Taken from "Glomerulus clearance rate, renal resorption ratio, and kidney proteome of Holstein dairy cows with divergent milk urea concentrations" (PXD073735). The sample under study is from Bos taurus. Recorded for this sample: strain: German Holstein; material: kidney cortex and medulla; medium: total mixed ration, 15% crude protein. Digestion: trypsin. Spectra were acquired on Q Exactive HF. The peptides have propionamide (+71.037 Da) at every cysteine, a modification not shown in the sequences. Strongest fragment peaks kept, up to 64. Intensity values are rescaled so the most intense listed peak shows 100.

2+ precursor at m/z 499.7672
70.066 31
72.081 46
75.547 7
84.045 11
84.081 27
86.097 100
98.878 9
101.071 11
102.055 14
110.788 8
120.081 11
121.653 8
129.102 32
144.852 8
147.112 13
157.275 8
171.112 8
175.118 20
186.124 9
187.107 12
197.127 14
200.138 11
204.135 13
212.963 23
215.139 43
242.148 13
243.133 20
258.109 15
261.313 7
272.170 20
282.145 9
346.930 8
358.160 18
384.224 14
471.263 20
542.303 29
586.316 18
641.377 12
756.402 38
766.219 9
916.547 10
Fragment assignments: y1 at 175.118 | y2 at 272.170 | y4 at 471.263 | y5 at 542.303 | y6 at 641.377 | y7 at 756.402 | b2 at 243.133 | b3 at 358.160 | a2 at 215.139 | internal VA at 171.112 | internal VAA at 242.148 | Imm-P at 70.066 | Imm-V at 72.081 | Imm-E-18 at 84.045 | Imm-L/I at 86.097 | Imm-Q at 101.071 | Imm-E at 102.055
Candidate sequences:
- LEDVAAQPR (99%)
Monoisotopic mass: 997.5193 Da
Precursor mass error: +0.6 ppm
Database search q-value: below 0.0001
Protein: Nephrin (NPHS1, F1MPI1)
Protein positions: 587-595
Taxon: Bos taurus
Order not fixed by the main ion series: L1-E2, A6-Q7